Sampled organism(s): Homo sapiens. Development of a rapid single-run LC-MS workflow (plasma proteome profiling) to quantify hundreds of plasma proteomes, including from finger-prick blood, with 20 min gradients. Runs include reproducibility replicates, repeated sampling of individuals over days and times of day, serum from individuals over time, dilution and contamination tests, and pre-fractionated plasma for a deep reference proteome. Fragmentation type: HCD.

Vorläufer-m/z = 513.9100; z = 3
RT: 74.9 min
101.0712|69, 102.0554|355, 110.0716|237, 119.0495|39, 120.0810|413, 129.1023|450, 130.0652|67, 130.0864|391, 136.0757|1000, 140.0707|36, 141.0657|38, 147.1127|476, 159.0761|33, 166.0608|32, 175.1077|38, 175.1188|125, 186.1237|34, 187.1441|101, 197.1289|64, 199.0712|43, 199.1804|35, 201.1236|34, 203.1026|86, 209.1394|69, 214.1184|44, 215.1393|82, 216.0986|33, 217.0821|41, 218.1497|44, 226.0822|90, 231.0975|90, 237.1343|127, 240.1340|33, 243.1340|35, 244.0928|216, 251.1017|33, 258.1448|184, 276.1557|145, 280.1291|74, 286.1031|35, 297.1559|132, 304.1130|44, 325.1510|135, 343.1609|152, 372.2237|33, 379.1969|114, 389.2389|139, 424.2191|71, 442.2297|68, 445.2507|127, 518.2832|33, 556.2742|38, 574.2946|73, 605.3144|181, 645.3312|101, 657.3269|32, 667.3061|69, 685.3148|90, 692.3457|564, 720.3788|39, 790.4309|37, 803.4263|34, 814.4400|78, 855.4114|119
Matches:
- ENVVNEYSSELEK, very strong
Mods: none; Chemical formula: C65H102N16O27; Calculated monoisotopic mass: 1538.7100 Da; Error: -1.2 ppm; Intensity explained: 67%; Cleavages seen: 11 of 12
Peak labels:
y1: 147.1127
y2: 276.1557
y3: 389.2389
y4: 518.2832
y5: 605.3144
y6: 692.3457
y7: 855.4114
b2: 244.0928
b3: 343.1609
b4: 442.2297
b5: 556.2742
b6: 685.3148
y1-H2O: 129.1023
y1-NH3: 130.0864
y2-H2O: 258.1448
b2-H2O: 226.0822
b3-H2O: 325.1510
b4-H2O: 424.2191
b6-H2O: 667.3061
a1: 102.0554
a2: 216.0986
NV-CO internal: 186.1237
SE-H2O internal: 199.0712
NV internal: 214.1184
EL-CO internal: 215.1393
SE internal: 217.0821
EL internal: 243.1340
YS internal: 251.1017
SSE-H2O internal: 286.1031
SSE internal: 304.1130
Imm-Y: 136.0757